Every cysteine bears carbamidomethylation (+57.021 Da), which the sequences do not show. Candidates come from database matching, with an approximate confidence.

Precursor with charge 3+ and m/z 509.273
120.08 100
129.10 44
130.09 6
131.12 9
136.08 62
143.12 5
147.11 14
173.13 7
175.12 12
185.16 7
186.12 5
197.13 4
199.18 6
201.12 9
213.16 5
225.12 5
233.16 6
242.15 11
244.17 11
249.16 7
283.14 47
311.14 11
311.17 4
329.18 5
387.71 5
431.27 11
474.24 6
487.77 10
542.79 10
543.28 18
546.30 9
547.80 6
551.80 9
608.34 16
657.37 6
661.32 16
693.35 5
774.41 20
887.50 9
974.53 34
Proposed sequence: FYLQSLLDDKQR (confidence 0.99)
Theoretical neutral mass: 1524.7936 Da
Share of listed intensity explained: 73%
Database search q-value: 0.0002
Annotated peaks: 175.12 (y_1+ +R) | 431.27 (y_3+ +KQ) | 546.30 (y_4+ +D) | 661.32 (y_5+ +D) | 774.41 (y_6+ +L) | 387.71 (y_6++) | 887.50 (y_7+ +L) | 974.53 (y_8+ +S) | 487.77 (y_8++) | 551.80 (y_9++ +Q) | 608.34 (y_10++ +L) | 311.14 (b_2+ +FY) | 542.79 (y_9-H2O++) | 543.28 (y_9-NH3++) | 283.14 (a_2+) | 173.13 (int(SL-CO)) | 201.12 (int(SL)) | 242.15 (int(LQ)) | 311.17 (int(LQS-H2O)) | 329.18 (int(LQS)) | 120.08 (Imm-F) | 136.08 (Imm-Y)

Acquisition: The enzyme used for digestion was trypsin. For these spectra the fragmentation method was HCD.